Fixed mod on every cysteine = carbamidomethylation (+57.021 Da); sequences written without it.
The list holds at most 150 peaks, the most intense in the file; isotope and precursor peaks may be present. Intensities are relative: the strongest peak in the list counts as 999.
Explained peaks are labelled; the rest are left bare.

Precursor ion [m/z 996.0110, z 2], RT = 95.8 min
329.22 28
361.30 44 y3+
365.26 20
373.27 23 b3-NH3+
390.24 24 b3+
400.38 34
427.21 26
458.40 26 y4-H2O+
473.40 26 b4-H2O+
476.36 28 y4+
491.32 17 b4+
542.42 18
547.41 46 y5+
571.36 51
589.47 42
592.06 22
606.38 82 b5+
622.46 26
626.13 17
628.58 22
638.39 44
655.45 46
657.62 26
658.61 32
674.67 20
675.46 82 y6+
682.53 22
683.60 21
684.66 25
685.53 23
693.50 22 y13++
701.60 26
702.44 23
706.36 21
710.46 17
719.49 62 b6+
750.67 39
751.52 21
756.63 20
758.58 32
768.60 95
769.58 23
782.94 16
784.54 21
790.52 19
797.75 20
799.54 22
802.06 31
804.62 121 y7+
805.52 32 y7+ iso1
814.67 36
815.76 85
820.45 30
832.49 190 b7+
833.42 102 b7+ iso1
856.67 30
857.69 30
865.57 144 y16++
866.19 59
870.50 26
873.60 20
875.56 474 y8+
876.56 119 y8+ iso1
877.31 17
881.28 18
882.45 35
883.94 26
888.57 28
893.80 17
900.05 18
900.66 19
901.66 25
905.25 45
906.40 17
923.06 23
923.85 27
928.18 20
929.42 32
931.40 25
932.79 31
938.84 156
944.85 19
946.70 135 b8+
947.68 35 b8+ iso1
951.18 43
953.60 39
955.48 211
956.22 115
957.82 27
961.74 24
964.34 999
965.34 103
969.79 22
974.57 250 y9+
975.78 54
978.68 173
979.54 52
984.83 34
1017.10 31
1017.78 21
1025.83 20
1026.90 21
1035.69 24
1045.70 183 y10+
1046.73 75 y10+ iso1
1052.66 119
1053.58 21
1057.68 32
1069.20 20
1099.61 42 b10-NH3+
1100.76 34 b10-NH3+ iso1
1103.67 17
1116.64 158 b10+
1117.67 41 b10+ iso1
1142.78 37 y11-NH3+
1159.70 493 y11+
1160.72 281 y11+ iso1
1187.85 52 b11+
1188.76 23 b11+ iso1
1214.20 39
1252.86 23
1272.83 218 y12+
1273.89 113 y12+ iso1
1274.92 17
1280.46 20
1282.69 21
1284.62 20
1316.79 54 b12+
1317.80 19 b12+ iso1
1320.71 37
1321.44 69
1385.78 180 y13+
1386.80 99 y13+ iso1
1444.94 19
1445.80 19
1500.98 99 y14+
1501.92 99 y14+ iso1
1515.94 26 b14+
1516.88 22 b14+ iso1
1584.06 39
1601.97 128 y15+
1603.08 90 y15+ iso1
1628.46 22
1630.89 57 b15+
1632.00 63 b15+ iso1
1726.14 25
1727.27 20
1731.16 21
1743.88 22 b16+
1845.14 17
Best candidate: M[+15.9949]NKTDLINAVAEQADLTK (prob. 99%)
Modified residues: oxidation on M1
Precursor error: +1.7 ppm
Cleavages seen: 15 of 17
Protein: DNA-binding protein HU (hup, Q99U17)
Position in protein: 1-18
Species: Staphylococcus aureus
Precursor neutral mass: 1990.007 Da

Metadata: The biological source of the sample is Staphylococcus aureus subsp. aureus str. Newman. The proteins were cleaved with trypsin. The technique used to fragment the peptides was CID. Low-resolution MS/MS; allow 0.5 m/z on fragment masses.